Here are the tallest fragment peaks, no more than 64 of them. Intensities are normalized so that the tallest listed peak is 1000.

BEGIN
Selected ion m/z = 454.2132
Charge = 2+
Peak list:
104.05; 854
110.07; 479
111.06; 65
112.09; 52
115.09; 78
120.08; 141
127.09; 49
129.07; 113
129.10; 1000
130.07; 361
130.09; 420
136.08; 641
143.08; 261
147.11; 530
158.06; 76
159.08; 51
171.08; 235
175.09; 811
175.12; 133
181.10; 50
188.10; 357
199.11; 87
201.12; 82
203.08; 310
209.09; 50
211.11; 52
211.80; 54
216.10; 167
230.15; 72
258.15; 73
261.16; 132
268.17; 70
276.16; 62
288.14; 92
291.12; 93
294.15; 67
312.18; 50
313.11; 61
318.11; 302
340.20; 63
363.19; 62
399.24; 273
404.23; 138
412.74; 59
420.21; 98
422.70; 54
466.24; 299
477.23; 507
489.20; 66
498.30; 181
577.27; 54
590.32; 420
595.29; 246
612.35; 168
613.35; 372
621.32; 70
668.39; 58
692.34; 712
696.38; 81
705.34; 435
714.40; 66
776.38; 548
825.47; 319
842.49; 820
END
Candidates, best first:
#1 MADLGGSEK: 99%
Elemental formula: C36H62N10O15S
Precursor mass error: +0.2 ppm
Backbone bonds with an ion: 8 of 8
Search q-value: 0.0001
Source protein: Uncharacterized ABC transporter ATP-binding protein YkpA (ykpA, O31716)
Residues: 153-161
Taxon: Bacillus subtilis
Matched peaks: y(1) 147.11, y(2) 276.16, y(3) 363.19, y(4) 420.21, y(5) 477.23, y(6) 590.32, y(7) 705.34, y(8) 776.38, b(2) 203.08, b(3) 318.11, y(1)-H2O 129.10, y(1)-NH3 130.09, y(2)-H2O 258.15, a(2) 175.09, imm. M 104.05

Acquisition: The biological source of the sample is Bacillus subtilis subsp. subtilis str. 168. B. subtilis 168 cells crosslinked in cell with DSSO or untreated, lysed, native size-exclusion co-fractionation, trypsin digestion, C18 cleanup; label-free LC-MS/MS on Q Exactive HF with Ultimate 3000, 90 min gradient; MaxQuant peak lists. Enzymatic digestion was performed using trypsin.